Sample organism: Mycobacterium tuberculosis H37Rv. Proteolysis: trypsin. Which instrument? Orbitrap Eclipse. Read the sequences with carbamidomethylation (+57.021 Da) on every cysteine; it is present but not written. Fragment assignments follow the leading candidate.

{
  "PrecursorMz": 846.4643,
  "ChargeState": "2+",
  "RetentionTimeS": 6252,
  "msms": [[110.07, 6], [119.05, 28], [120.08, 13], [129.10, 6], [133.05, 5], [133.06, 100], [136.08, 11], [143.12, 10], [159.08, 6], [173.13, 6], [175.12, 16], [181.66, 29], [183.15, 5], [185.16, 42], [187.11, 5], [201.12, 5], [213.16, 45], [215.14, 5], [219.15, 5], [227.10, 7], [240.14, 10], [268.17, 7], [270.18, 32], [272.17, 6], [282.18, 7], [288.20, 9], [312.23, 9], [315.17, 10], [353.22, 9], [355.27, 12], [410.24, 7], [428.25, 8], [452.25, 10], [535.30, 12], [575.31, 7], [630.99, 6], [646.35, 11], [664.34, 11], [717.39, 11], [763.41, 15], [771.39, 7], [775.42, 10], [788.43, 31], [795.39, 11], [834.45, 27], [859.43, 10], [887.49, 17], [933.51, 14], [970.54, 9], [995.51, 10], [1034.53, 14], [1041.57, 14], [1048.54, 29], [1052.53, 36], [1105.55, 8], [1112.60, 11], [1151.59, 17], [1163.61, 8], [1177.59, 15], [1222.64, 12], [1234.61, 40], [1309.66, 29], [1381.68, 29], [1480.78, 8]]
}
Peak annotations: 120.08 [Imm-F]; 129.10 [y1-H2O]; 185.16 [a2]; 213.16 [b2]; 270.18 [b3]; 315.17 [int(SAVG)]; 452.25 [y4]; 795.39 [y7]; 995.51 [y9]; 1034.53 [y10-H2O]; 1052.53 [y10]; 1151.59 [y11]; 1222.64 [y12]; 1309.66 [y13]
Plausible peptides:
1) IVGISAVGSIDDLSAFK - very high, 99%
Elemental formula: C76H126N18O25; Theoretical neutral mass: 1690.9142 Da; Share of listed intensity explained: 29%; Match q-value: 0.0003; Measured neutral mass: 1690.914 Da; Residues the ladder does not order: I1-V2, S9-I10, D11-L13, S14-K17